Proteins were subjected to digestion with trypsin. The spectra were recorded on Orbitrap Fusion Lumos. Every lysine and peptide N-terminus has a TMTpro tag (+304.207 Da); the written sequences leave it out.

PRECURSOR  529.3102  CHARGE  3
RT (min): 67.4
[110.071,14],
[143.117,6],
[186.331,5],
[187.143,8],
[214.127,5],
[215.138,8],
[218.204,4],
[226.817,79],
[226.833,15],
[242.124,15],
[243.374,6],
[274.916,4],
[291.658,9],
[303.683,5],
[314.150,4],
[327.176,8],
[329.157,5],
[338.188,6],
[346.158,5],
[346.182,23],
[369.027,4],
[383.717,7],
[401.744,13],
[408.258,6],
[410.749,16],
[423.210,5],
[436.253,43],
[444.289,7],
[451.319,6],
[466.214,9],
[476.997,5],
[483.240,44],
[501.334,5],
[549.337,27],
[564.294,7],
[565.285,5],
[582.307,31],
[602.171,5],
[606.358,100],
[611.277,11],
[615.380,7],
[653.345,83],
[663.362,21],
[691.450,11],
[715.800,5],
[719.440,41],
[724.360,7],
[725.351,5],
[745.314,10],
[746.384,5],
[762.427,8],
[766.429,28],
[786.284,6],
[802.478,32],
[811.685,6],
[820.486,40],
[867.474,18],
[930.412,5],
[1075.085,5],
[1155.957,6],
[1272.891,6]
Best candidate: MIGLTIAVHNGR, confident, 99%
Chemical formula: C63[13C]7H121N19[15N]2O18S; Monoisotopic mass: 1584.9095 Da; Precursor mass error: -0.4 ppm; Share of listed intensity explained: 65%; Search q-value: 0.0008; Termini: one end was not made by the enzyme
What each peak is:
110.071: immonium H
187.143: LT-CO internal
215.138: LT internal
242.124: y4++
291.658: y5++
327.176: y6++
329.157: y3-NH3+
346.182: y3+
383.717: y7++
408.258: a1+
436.253: b1+
466.214: y4-NH3+
483.240: y4+
549.337: b2+
565.285: y5-NH3+
582.307: y5+
606.358: b3+
653.345: y6+
691.450: a4+
719.440: b4+
766.429: y7+
802.478: b5-H2O+
820.486: b5+
867.474: y8+